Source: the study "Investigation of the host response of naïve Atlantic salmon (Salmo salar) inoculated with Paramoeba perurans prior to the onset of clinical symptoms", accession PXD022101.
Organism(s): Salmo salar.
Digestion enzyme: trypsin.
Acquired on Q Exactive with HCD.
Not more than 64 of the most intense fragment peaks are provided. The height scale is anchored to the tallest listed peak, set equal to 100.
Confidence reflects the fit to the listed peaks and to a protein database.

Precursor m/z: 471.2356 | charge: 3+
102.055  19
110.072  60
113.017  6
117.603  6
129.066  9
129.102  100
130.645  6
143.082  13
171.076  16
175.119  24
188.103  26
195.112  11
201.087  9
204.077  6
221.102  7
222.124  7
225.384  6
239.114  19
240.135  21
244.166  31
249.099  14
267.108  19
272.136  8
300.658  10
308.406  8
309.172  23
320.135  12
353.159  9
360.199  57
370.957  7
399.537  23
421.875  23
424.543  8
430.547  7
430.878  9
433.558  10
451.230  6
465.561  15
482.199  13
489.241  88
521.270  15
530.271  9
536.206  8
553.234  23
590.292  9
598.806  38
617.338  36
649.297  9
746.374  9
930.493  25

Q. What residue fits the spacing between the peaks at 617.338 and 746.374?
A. The gap comes to 129.036. The residue that fits is glutamate (E), residue mass 129.043.

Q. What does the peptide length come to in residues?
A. 12 residues long.

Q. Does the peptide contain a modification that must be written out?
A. Negative.

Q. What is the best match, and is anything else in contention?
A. NTHEALEKEANR
How sure: firm
Other possibilities: nothing close

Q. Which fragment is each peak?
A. 175.119 y1; 360.199 y3; 489.241 y4; 617.338 y5; 309.172 y5(2+); 746.374 y6; 930.493 y8; 530.271 y9(2+); 598.806 y10(2+); 399.537 y10(3+); 353.159 b3; 482.199 b4; 553.234 b5; 272.136 y2-NH3; 300.658 y5-NH3(2+); 521.270 y9-H2O(2+); 590.292 y10-NH3(2+); 536.206 b5-NH3; 649.297 b6-NH3; 188.103 a2; 465.561 parent-NH3(3+); 201.087 internal-EA; 221.102 internal-TH-H2O; 239.114 internal-TH; 249.099 internal-HE-H2O; 267.108 internal-HE; 451.230 internal-HEAL; 102.055 immonium E; 110.072 immonium H